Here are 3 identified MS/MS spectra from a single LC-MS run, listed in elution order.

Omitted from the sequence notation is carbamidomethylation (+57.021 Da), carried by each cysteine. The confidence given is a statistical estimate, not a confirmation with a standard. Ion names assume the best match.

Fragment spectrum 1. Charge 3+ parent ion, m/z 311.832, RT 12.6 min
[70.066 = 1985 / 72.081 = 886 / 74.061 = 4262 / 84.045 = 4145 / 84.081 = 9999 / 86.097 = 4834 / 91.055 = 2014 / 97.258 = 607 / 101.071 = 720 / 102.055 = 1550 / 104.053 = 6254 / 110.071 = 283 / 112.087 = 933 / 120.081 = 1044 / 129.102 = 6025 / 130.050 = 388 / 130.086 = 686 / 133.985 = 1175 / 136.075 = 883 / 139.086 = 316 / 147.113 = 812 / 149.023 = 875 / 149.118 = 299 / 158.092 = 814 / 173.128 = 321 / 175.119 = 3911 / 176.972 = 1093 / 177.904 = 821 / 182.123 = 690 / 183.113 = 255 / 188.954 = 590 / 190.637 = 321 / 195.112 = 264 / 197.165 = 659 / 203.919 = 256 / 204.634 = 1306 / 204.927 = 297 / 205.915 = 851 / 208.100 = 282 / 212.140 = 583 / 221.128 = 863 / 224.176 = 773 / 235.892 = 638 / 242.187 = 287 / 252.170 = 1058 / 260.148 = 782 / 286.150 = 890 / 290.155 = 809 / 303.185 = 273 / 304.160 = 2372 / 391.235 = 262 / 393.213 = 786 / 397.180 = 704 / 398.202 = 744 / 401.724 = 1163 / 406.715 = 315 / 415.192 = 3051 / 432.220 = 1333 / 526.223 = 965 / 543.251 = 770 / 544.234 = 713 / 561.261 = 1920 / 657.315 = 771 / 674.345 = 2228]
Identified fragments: y1 = 175.119, y2 = 304.160, y3 = 432.220, y4 = 561.261, y5 = 674.345, y6^2+ = 401.724, y1-NH3 = 158.092, y2-H2O = 286.150, y3-NH3 = 415.192, y3-NH3^2+ = 208.100, y4-H2O = 543.251, y4-NH3 = 544.234, y5-NH3 = 657.315, y6-NH3^2+ = 393.213, imm. E-H2O = 84.045, imm. K-NH3 = 84.081, imm. L/I = 86.097, imm. Q = 101.071, imm. E = 102.055, imm. M = 104.053, imm. R-NH3 = 112.087
Possible peptides:
#1 MKLEQER	0.90
Modified residues: none
Order not fixed by the main ion series: none

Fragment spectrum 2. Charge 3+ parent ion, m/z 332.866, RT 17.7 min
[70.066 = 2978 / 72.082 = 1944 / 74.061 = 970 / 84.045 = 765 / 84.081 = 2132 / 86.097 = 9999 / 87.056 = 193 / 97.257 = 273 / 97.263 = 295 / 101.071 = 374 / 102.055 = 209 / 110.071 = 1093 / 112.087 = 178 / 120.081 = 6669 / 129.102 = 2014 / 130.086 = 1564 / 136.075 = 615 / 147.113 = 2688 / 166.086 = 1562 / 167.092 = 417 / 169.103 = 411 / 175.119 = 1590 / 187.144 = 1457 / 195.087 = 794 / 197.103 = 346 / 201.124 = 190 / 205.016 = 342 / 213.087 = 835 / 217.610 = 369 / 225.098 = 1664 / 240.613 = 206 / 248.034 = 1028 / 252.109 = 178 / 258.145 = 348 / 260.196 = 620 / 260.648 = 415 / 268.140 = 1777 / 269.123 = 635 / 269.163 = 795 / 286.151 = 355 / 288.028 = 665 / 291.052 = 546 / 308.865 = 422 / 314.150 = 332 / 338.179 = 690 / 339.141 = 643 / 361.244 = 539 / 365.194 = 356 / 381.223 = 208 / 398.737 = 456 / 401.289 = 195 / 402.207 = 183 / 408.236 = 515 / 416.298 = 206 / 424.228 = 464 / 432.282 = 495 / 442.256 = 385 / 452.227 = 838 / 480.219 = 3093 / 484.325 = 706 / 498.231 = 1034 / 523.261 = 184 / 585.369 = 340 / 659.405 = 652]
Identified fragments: y1 = 147.113, y1^2+ = 74.061, y2 = 260.196, y3 = 361.244, y4 = 432.282, y6 = 659.405, y7^2+ = 398.737, y8^2+ = 442.256, b2 = 201.124, b3 = 338.179, b4 = 452.227, y1-H2O = 129.102, y1-NH3 = 130.086, b4-H2O^2+ = 217.610, a4 = 424.228, int SHN = 339.141, int HNI = 365.194, imm. K-NH3 = 84.081, imm. L/I = 86.097, imm. N = 87.056, imm. H = 110.071
Possible peptides:
#1 LSHNIATLK	0.99
Modified residues: none
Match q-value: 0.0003
Order not fixed by the main ion series: none

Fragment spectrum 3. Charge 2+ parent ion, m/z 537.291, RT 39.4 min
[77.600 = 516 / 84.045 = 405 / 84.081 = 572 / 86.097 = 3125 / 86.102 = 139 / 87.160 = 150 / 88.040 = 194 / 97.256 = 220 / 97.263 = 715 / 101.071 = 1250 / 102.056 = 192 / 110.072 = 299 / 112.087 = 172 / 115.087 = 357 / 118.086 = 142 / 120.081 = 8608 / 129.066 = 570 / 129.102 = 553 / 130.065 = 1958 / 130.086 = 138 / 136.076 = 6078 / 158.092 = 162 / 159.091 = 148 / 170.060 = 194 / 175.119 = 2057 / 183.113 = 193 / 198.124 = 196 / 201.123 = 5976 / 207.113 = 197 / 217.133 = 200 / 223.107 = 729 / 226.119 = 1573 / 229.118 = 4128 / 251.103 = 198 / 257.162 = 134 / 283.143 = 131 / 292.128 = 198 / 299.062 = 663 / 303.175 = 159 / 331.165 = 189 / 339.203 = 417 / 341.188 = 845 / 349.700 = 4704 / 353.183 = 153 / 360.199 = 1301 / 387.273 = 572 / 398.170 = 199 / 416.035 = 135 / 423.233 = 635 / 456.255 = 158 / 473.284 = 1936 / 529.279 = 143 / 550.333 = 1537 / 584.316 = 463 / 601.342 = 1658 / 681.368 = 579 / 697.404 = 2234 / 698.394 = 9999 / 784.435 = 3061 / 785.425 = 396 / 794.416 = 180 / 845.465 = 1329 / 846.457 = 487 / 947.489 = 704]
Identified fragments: y1 = 175.119, y2 = 303.175, y3 = 360.199, y4 = 473.284, y5 = 601.342, y6 = 698.394, y6^2+ = 349.700, y7 = 845.465, y7^2+ = 423.233, b2 = 229.118, y1-NH3 = 158.092, y4-NH3 = 456.255, y5-NH3 = 584.316, y6-NH3 = 681.368, y6-NH3^2+ = 341.188, a1 = 88.040, a2 = 201.123, int PQ-CO = 198.124, int PQ = 226.119, int PQI = 339.203, imm. Q-NH3 = 84.045, imm. L/I = 86.097, imm. Q = 101.071, imm. R-NH3 = 112.087, imm. F = 120.081
Possible peptides:
#1 DLFPQIGQR	0.99
Modified residues: none
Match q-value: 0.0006
Order not fixed by the main ion series: D1-L2
Probable co-eluting peptide: GAYSFYIVR, charge 2, m/z 538.28; its peaks: b2 = 129.066, b3 = 292.128, y3 = 387.273, y4 = 550.333, y5 = 697.404, y6 = 784.435

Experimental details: Protein cleavage by trypsin. Fragmentation by HCD.